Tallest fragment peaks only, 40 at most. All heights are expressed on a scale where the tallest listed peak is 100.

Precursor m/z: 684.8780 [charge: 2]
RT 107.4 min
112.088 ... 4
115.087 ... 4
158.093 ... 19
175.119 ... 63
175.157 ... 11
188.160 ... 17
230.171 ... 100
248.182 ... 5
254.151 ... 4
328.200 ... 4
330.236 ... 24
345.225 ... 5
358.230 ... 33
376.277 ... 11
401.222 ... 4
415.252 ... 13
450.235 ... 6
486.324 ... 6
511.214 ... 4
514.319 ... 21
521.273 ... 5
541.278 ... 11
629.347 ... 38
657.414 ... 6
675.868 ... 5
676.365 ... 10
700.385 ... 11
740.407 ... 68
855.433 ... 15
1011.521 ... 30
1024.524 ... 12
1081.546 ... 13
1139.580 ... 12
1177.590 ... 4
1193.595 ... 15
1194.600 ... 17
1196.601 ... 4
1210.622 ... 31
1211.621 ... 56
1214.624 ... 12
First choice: (tmt)-QGVDAD(-h2o)INGLR
Certainty: good, 85%
Close rivals: none
Molecular formula: C55[13C]4H98N17[15N]O19
Calculated mass: 1367.7360 Da
Error: +4.0 ppm
Intensity explained: 67%
Protein match: Keratin, type I cytoskeletal 9 (KRT9, P35527)
Protein positions: 251-261
Neutral mass: 1367.741 Da
Labelled peaks: 112.088 immonium R-17 | 158.093 y1-17 | 175.119 y1 | 230.171 cleaved tag | 328.200 y3-17 | 330.236 a1 | 345.225 y3 | 358.230 b1 | 415.252 b2 | 486.324 a3 | 514.319 b3 | 629.347 b4 | 675.868 precursor-18^2 | 676.365 precursor-17^2 | 700.385 b5 | 740.407 y7 | 855.433 y8 | 1011.521 y10 | 1024.524 b8 | 1081.546 b9

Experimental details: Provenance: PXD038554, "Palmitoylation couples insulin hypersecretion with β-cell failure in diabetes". The sample under study is from Mus musculus. Islet lysates blocked with MMTS, palmitoylated proteins captured on thiopropyl-sepharose with hydroxylamine cleavage (acyl-RAC), trypsin digested, TMT10plex labelled, nano-LC-MS/MS on Q Exactive HF. The sample: material: pancreatic islets; extract: acyl-RAC palmitoylated protein enrichment. enzyme=trypsin. The data come from Q Exactive HF.